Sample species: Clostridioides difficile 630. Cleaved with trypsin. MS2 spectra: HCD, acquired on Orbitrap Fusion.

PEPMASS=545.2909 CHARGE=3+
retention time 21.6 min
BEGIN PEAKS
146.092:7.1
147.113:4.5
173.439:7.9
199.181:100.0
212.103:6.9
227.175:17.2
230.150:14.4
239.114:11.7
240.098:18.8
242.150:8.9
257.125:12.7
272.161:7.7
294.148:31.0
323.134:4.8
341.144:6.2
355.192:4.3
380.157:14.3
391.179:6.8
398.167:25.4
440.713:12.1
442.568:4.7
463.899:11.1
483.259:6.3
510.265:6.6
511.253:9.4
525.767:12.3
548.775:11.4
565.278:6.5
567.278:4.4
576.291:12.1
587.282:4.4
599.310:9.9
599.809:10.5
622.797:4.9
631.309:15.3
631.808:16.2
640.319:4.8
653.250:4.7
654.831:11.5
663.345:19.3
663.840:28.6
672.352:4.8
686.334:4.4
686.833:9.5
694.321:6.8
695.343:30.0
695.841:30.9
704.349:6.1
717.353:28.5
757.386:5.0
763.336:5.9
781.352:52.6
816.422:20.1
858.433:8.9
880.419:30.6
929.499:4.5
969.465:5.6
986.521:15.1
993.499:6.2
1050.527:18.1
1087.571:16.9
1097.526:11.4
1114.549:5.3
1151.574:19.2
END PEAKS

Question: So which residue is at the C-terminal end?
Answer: Lysine, symbol K.

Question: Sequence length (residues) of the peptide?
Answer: It has 14 residues.

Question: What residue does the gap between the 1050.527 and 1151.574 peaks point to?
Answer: The peaks are 101.047 apart, matching threonine (T) with residue mass 101.048.

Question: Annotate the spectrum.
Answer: y1 (147.11), y2 (294.15), y4 (565.28), y5 (694.32), y6 (781.35), y6 2+ (391.18), y7 (880.42), y7 2+ (440.71), y8 (993.50), y9 (1050.53), y9 2+ (525.77), y10 (1151.57), y10 2+ (576.29), y11 2+ (640.32), y12 2+ (704.35), b2 (227.18), y2-CH4SO (230.15), y6-CH4SO (717.35), y6-H2O (763.34), y7-CH4SO (816.42), y9-CH4SO (986.52), y10-CH4SO (1087.57), y11-H2O 2+ (631.31), y11-NH3 2+ (631.81), y12-CH4SO 2+ (672.35), y12-H2O 2+ (695.34), y12-NH3 2+ (695.84), a2 (199.18), internal IQ (242.15), internal QQ (257.13), internal TGL (272.16)

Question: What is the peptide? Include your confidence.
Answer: LIQQTGLVSERDM(+15.99)K, probability 99%

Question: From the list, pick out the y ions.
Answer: y1, y2, y4, y5, y6, y7, y8, y9, y10, y11 and y12.

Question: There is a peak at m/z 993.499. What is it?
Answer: mz=993.499; ion=y8; description=the last 8 residues (LVSERDMK), charge 1+

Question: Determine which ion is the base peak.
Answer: m/z 199.181 is due to a2, that is, the first 2 residues (LI), charge 1+, minus CO.

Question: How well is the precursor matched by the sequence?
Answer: Theoretical m/z 545.2908; mass error +0.2 ppm.